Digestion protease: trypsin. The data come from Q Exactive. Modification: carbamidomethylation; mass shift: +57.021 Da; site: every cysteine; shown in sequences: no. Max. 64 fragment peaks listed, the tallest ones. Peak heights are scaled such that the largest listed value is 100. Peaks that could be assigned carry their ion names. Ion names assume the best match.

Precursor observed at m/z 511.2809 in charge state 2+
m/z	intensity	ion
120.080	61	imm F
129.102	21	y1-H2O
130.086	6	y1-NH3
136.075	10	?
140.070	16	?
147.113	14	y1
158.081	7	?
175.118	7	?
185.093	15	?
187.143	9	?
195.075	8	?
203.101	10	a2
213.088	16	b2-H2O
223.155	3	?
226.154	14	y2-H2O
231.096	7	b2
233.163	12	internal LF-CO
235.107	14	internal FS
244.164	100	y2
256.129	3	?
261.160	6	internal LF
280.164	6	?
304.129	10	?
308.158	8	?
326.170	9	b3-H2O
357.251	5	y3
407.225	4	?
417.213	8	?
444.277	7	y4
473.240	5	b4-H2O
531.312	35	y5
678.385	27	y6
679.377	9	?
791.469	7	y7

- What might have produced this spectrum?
  1. ETLFSSIPK, probability 99%